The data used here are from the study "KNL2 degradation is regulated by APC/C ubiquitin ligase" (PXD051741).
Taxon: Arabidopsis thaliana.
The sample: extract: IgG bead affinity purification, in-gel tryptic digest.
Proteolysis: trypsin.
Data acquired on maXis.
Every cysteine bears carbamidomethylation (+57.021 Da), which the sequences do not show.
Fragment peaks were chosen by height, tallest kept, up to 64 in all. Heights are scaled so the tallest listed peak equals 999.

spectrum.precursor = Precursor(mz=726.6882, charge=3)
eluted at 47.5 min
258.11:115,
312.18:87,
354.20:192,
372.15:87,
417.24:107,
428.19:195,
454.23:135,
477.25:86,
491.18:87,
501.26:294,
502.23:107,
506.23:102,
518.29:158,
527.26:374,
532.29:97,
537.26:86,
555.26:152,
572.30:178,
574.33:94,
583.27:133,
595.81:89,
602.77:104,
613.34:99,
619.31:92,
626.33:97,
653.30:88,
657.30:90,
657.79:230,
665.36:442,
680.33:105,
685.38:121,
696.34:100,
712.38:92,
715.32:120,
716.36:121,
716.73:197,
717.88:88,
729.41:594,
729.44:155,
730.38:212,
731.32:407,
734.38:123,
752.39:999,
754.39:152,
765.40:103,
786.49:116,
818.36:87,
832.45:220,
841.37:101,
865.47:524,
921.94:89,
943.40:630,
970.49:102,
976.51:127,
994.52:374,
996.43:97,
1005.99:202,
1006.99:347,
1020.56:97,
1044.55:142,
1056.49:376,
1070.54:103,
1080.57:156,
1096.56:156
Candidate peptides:
* KSPDSSEPDIQELSFTELR: 0.99
PTMs: none; Molecular formula: C93H148N24O36; Monoisotopic mass: 2177.0488 Da; Precursor mass error: -2.8 ppm; Bond coverage: 9 of 18; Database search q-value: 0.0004; Protein's organism: Arabidopsis thaliana; Precursor neutral mass: 2177.043 Da; Order taken from the database: K1-E7, P8-D9, E17-R19
Peak assignments:
417.24,y3
454.23,int. PDIQ
501.26,y4-NH3
518.29,y4
657.30,b12++
665.36,y5
731.32,b7
734.38,y6-H2O
752.39,y6
865.47,y7
943.40,b9
976.51,y8-H2O
994.52,y8
1056.49,b10